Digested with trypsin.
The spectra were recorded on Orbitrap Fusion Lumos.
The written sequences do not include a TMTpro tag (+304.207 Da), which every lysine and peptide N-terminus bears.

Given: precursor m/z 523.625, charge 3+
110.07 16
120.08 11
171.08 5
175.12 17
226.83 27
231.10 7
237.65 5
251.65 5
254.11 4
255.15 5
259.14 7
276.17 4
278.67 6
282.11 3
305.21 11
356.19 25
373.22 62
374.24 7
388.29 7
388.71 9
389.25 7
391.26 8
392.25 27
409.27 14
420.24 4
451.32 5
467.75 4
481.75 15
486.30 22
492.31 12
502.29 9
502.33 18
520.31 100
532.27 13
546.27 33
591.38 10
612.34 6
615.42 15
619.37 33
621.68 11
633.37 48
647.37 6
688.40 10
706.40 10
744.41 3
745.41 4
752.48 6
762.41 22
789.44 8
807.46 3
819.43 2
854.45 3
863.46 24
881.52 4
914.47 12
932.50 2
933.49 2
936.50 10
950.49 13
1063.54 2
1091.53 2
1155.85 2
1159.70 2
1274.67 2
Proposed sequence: SQVSTEFIPTR, high
Chemical formula: C63[13C]7H114N16[15N]2O22
Intensity explained: 63%
Bonds covered: 10 of 10
Neutral mass: 1567.853 Da
Order not shown by the fragments: none
Matched peaks:
110.07 16 unassigned
120.08 11 F immonium
171.08 5 unassigned
175.12 17 y1
226.83 27 unassigned
231.10 7 TE internal
237.65 5 unassigned
251.65 5 unassigned
254.11 4 unassigned
255.15 5 unassigned
259.14 7 y2-NH3
276.17 4 y2
278.67 6 unassigned
282.11 3 unassigned
305.21 11 tag ion
356.19 25 y3-NH3
373.22 62 y3
374.24 7 unassigned
388.29 7 unassigned
388.71 9 unassigned
389.25 7 unassigned
391.26 8 unassigned
392.25 27 b1
409.27 14 unassigned
420.24 4 unassigned
451.32 5 unassigned
467.75 4 unassigned
481.75 15 unassigned
486.30 22 y4
492.31 12 a2
502.29 9 b2-H2O
502.33 18 unassigned
520.31 100 b2
532.27 13 unassigned
546.27 33 unassigned
591.38 10 a3
612.34 6 unassigned
615.42 15 unassigned
619.37 33 b3
621.68 11 unassigned
633.37 48 y5
647.37 6 unassigned
688.40 10 b4-H2O
706.40 10 b4
744.41 3 y6-H2O
745.41 4 unassigned
752.48 6 unassigned
762.41 22 y6
789.44 8 b5-H2O
807.46 3 b5
819.43 2 unassigned
854.45 3 unassigned
863.46 24 y7
881.52 4 unassigned
914.47 12 unassigned
932.50 2 unassigned
933.49 2 unassigned
936.50 10 b6
950.49 13 y8
1063.54 2 unassigned
1091.53 2 unassigned
1155.85 2 unassigned
1159.70 2 unassigned
1274.67 2 unassigned